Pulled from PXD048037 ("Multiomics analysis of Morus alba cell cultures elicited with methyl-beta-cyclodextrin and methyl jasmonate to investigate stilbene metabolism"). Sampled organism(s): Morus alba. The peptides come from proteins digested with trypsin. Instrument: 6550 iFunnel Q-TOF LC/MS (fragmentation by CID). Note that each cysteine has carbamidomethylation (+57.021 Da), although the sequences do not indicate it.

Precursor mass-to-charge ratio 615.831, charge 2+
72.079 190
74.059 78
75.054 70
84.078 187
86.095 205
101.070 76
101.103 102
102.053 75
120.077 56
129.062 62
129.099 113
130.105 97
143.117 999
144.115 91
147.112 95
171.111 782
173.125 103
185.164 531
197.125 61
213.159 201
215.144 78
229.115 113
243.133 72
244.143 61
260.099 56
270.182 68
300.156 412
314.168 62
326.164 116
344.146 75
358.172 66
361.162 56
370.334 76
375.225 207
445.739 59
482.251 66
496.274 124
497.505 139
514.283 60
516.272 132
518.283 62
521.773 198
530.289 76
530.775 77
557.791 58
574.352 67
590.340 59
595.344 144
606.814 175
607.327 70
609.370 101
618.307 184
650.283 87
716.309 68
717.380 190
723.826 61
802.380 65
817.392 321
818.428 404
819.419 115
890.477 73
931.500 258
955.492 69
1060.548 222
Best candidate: AVELTVDQVEK (prob. 0.99)
Bond coverage: 8 of 10; Source protein: cysteine desulfurase (L484_007761, W9RYP8); Location: 423-433; Order taken from the database: A1-V2, D7-Q8
Identified fragments:
72.079 190 imm V
74.059 78 imm T
75.054 70 n/a
84.078 187 n/a
86.095 205 imm L/I
101.070 76 imm Q
101.103 102 n/a
102.053 75 imm E
120.077 56 n/a
129.062 62 n/a
129.099 113 n/a
130.105 97 n/a
143.117 999 a2+
144.115 91 n/a
147.112 95 y1+
171.111 782 b2+
173.125 103 n/a
185.164 531 n/a
197.125 61 n/a
213.159 201 n/a
215.144 78 n/a
229.115 113 int(VE)
243.133 72 int(EL)
244.143 61 n/a
260.099 56 n/a
270.182 68 n/a
300.156 412 b3+
314.168 62 n/a
326.164 116 n/a
344.146 75 n/a
358.172 66 n/a
361.162 56 n/a
370.334 76 n/a
375.225 207 y3+
445.739 59 n/a
482.251 66 n/a
496.274 124 b5-H2O+
497.505 139 n/a
514.283 60 b5+
516.272 132 n/a
518.283 62 n/a
521.773 198 y9-H2O++
530.289 76 n/a
530.775 77 y9++
557.791 58 n/a
574.352 67 n/a
590.340 59 n/a
595.344 144 b6-H2O+
606.814 175 prec-H2O++
607.327 70 prec-NH3++
609.370 101 n/a
618.307 184 y5+
650.283 87 n/a
716.309 68 n/a
717.380 190 y6+
723.826 61 n/a
802.380 65 n/a
817.392 321 n/a
818.428 404 y7+
819.419 115 n/a
890.477 73 n/a
931.500 258 y8+
955.492 69 b9+
1060.548 222 y9+